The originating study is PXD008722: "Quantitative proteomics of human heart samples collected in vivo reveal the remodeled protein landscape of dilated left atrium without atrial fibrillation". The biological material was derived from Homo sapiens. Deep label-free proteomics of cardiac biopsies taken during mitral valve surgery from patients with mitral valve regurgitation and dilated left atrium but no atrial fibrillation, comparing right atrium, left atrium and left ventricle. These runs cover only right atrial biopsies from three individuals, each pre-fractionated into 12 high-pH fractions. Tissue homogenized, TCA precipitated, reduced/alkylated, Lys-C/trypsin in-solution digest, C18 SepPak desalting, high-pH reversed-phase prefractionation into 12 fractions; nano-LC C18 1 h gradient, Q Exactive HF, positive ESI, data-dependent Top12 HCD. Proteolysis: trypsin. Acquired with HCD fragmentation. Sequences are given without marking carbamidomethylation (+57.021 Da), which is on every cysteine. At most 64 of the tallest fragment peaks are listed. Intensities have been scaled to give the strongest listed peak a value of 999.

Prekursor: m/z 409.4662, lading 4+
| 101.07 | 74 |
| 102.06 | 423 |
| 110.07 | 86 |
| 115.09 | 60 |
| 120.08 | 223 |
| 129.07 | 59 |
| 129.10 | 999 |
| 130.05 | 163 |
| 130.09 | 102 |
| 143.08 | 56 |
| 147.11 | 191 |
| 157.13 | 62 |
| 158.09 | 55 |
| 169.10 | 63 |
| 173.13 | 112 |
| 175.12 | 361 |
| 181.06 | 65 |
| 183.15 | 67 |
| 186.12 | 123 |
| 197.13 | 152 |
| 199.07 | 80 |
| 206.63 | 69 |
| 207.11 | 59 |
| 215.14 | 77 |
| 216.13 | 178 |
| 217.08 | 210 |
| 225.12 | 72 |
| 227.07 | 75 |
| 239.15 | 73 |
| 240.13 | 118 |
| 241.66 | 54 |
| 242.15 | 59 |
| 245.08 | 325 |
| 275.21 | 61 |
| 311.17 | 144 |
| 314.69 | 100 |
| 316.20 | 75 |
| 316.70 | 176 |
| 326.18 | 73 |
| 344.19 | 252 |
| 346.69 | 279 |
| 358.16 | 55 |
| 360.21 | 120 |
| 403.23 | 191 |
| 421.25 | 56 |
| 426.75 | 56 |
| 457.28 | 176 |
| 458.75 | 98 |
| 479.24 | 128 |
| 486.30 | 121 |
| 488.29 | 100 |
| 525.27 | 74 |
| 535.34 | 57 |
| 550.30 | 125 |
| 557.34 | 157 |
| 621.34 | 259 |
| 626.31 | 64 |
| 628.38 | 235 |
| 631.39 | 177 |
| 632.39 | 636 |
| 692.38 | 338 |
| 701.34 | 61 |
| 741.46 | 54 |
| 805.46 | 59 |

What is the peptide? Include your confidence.
SKQLEDELAAM[Oxidation]QKK
Confidence: near certain

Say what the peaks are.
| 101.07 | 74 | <immonium Q>
| 102.06 | 423 | <immonium E>
| 110.07 | 86 | <unassigned>
| 115.09 | 60 | <unassigned>
| 120.08 | 223 | <unassigned>
| 129.07 | 59 | <unassigned>
| 129.10 | 999 | <y1-H2O>
| 130.05 | 163 | <unassigned>
| 130.09 | 102 | <y1-NH3>
| 143.08 | 56 | <unassigned>
| 147.11 | 191 | <y1>
| 157.13 | 62 | <unassigned>
| 158.09 | 55 | <unassigned>
| 169.10 | 63 | <unassigned>
| 173.13 | 112 | <unassigned>
| 175.12 | 361 | <unassigned>
| 181.06 | 65 | <unassigned>
| 183.15 | 67 | <unassigned>
| 186.12 | 123 | <unassigned>
| 197.13 | 152 | <unassigned>
| 199.07 | 80 | <unassigned>
| 206.63 | 69 | <unassigned>
| 207.11 | 59 | <unassigned>
| 215.14 | 77 | <unassigned>
| 216.13 | 178 | <b2>
| 217.08 | 210 | <unassigned>
| 225.12 | 72 | <unassigned>
| 227.07 | 75 | <unassigned>
| 239.15 | 73 | <unassigned>
| 240.13 | 118 | <unassigned>
| 241.66 | 54 | <unassigned>
| 242.15 | 59 | <unassigned>
| 245.08 | 325 | <unassigned>
| 275.21 | 61 | <y2>
| 311.17 | 144 | <y5²⁺>
| 314.69 | 100 | <y6-CH4SO²⁺>
| 316.20 | 75 | <a3>
| 316.70 | 176 | <unassigned>
| 326.18 | 73 | <b3-H2O>
| 344.19 | 252 | <b3>
| 346.69 | 279 | <y6²⁺>
| 358.16 | 55 | <int. LED>
| 360.21 | 120 | <unassigned>
| 403.23 | 191 | <y7²⁺>
| 421.25 | 56 | <unassigned>
| 426.75 | 56 | <unassigned>
| 457.28 | 176 | <b4>
| 458.75 | 98 | <y8-H2O²⁺>
| 479.24 | 128 | <unassigned>
| 486.30 | 121 | <y4-CH4SO>
| 488.29 | 100 | <unassigned>
| 525.27 | 74 | <y9²⁺>
| 535.34 | 57 | <unassigned>
| 550.30 | 125 | <y4>
| 557.34 | 157 | <y5-CH4SO>
| 621.34 | 259 | <y5>
| 626.31 | 64 | <unassigned>
| 628.38 | 235 | <y6-CH4SO>
| 631.39 | 177 | <unassigned>
| 632.39 | 636 | <unassigned>
| 692.38 | 338 | <y6>
| 701.34 | 61 | <b6>
| 741.46 | 54 | <y7-CH4SO>
| 805.46 | 59 | <y7>

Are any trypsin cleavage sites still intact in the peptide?
Total missed: 2 (after K2 and K13).